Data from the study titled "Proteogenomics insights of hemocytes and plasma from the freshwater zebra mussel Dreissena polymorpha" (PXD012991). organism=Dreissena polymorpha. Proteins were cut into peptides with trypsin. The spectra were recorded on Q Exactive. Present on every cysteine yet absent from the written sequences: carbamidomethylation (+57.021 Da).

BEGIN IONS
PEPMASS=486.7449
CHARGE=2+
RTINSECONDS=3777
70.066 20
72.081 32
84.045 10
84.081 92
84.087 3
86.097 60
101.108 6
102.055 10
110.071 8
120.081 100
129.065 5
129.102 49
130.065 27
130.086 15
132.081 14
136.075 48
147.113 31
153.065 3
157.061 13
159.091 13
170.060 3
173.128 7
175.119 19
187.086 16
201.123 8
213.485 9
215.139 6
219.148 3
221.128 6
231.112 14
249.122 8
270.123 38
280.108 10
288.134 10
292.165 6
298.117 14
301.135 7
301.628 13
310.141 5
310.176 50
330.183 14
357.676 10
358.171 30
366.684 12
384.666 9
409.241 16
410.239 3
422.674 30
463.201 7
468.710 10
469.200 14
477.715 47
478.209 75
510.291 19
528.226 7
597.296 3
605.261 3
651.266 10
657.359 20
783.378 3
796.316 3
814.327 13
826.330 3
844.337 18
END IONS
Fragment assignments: y1 (147.113), y2 (310.176), y3 (409.241), y4 (510.291), y5 (657.359), b3 (463.201), y1-H2O (129.102), y1-NH3 (130.086), y2-H2O (292.165), b2-H2O (298.117), a1 (102.055), a2 (288.134), Imm-V (72.081), Imm-E-H2O (84.045), Imm-K-NH3 (84.081), Imm-K (101.108), Imm-F (120.081), Imm-Y (136.075), Imm-W (159.091)
Call: EWFTVYK, probability 0.98
Monoisotopic mass: 971.4753 Da
Share of listed intensity explained: 46%
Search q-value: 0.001
From protein: Inorganic pyrophosphatase (DPMN_024284, A0A9D4LPG1)
Organism: Dreissena polymorpha